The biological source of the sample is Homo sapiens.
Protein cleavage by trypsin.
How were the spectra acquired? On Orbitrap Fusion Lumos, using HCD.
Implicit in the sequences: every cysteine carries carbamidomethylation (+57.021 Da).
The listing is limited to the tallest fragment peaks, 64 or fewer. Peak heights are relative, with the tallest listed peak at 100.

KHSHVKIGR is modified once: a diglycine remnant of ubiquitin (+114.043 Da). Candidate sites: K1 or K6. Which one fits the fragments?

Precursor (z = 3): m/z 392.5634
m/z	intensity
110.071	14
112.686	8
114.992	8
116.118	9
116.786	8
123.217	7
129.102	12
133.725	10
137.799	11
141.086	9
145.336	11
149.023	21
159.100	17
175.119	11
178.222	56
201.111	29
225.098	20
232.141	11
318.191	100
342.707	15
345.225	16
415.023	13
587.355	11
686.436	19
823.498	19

Compatible with y4 at 587.355, y5 at 686.436 and y6 at 823.498: K6. Not compatible: K1. Localized to K6: KHSHVK(gg)IGR.

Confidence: confident
Annotation:
823.498	y6
686.436	y5
345.225	y3
110.071	immonium H
232.141	y2
587.355	y4
175.119	y1